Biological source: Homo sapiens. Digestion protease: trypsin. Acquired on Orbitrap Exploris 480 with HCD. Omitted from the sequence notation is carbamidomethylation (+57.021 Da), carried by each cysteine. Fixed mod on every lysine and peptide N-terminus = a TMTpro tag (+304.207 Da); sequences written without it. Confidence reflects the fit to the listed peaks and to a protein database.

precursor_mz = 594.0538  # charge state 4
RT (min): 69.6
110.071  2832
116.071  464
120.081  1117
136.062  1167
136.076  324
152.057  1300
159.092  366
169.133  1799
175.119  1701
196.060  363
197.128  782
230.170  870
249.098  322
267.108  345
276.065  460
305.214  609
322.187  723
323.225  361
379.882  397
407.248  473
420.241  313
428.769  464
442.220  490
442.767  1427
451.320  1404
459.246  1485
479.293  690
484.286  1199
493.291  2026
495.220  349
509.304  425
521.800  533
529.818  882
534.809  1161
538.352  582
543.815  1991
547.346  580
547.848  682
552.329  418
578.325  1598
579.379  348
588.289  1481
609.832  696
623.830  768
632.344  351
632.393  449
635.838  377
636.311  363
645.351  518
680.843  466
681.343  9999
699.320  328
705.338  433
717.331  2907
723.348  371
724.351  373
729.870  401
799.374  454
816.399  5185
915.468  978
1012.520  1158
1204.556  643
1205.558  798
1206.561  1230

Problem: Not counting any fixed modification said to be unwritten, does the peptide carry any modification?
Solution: Nope.

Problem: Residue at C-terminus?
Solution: Arginine, written R.

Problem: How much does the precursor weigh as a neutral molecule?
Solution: Neutral mass: 2372.186 Da; formula: (m/z − 1.00728) × 4.

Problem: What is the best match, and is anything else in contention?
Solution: RPPSAATTCDPVVEEHFR [firm]

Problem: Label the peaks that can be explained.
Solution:
110.071	imm. H
120.081	imm. F
169.133	int(PV-CO)
175.119	y1
197.128	int(PV)
249.098	int(EH-H2O)
267.108	int(EH)
276.065	int(CD)
305.214	intact tag
322.187	y2
407.248	b5++
442.220	y3-NH3
442.767	b6++
459.246	y3
484.286	b7-H2O++
493.291	b7++
495.220	int(VEEH)
534.809	b8-H2O++
543.815	b8++
588.289	y4
623.830	b9++
681.343	b10++
699.320	y5-H2O
717.331	y5
729.870	b11++
799.374	y6-NH3
816.399	y6
915.468	y7
1012.520	y8

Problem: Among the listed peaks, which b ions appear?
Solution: b5, b6, b7, b8, b9, b10 and b11.

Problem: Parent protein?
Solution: Transcription cofactor vestigial-like protein 4 (VGLL4, Q14135), residues 197 to 214.

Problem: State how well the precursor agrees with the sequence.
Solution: Calculated m/z 594.0540 implies an error of -0.3 ppm.

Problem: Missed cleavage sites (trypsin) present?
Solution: Count: 0.